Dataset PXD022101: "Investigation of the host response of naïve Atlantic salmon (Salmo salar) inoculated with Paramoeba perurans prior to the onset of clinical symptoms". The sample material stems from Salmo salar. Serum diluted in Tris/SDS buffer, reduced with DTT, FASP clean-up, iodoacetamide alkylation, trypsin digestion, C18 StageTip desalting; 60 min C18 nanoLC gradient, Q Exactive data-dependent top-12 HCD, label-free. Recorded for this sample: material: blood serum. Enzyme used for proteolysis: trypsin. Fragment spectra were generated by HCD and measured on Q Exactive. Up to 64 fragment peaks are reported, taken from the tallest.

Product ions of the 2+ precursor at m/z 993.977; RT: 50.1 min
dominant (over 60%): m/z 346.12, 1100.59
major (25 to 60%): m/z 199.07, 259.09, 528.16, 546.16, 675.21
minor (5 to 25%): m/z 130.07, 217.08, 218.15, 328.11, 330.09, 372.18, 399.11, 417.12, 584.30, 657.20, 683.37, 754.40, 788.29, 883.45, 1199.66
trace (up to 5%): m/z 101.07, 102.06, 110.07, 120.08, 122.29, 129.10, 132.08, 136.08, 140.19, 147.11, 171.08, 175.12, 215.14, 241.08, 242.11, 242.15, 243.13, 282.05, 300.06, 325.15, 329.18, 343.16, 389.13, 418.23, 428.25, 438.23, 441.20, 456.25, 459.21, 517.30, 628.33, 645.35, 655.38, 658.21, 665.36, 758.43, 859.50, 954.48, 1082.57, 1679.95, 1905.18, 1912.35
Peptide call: C(pyrocam)WSEELVPGSTIQVAEAK (confidence 0.75)
Annotated peaks:
  101.07 immonium Q
  102.06 immonium E
  129.10 y1-H2O
  147.11 y1
  199.07 int(SE-H2O)
  215.14 int(TI)
  217.08 int(SE)
  218.15 y2
  241.08 int(EE-H2O)
  242.11 int(PGS)
  242.15 int(IQ)
  243.13 int(EL)
  259.09 int(EE)
  328.11 int(SEE-H2O)
  329.18 y3-H2O
  330.09 b2
  343.16 int(PGST)
  346.12 int(SEE)
  372.18 int(EEL)
  389.13 a3
  399.11 b3-H2O
  417.12 b3
  418.23 y4
  456.25 int(PGSTI)
  459.21 int(SEEL)
  517.30 y5
  528.16 b4-H2O
  546.16 b4
  584.30 int(PGSTIQ)
  628.33 y6-NH3
  645.35 y6
  657.20 b5-H2O
  675.21 b5
  758.43 y7
  788.29 b6
  859.50 y8
  1082.57 y11-H2O
  1100.59 y11
  1199.66 y12